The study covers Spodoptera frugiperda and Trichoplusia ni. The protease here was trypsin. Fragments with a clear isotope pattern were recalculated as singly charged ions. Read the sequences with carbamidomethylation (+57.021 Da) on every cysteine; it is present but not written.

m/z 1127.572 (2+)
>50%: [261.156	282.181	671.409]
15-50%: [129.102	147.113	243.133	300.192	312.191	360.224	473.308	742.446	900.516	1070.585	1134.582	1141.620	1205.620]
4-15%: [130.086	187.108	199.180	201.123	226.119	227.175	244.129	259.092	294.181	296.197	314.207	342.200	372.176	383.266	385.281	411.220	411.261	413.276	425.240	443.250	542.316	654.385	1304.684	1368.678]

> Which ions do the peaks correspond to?
129.102 [y1-H2O], 130.086 [y1-NH3], 147.113 [y1], 187.108 [b2], 199.180 [int. IL-CO], 201.123 [int. SI], 227.175 [int. IL], 243.133 [int. LE], 244.129 [y2-NH3], 259.092 [int. EE], 261.156 [y2], 282.181 [b3-H2O], 294.181 [int. PTL-H2O], 296.197 [int. SIL-H2O], 300.192 [b3], 312.191 [int. PTL], 314.207 [int. SIL], 360.224 [y3], 372.176 [int. LEE], 385.281 [a4], 411.261 [int. PTLV], 413.276 [b4], 443.250 [int. SILE], 473.308 [y4], 542.316 [b5], 654.385 [y6-NH3], 671.409 [y6], 742.446 [y7], 900.516 [y9], 1070.585 [y11-CH4SO], 1134.582 [y11], 1141.620 [y12-CH4SO], 1205.620 [y12], 1304.684 [y13-CH4SO], 1368.678 [y13]

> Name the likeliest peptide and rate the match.
VSILEENTYASM(ox)GTAPTLVNK
Confidence in the match: confident, 99%

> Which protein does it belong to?
U3 small nucleolar RNA-associated protein 25 homolog (SFRICE_017744, A0A2H1WJS4, Spodoptera frugiperda), residues 217 to 237.

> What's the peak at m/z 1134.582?
The m/z 1134.582 peak is y11, meaning the last 11 residues (SMGTAPTLVNK), charge 1+.

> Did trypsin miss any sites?
No, none.

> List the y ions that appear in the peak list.
y1, y2, y3, y4, y6, y7, y9, y11, y12 and y13.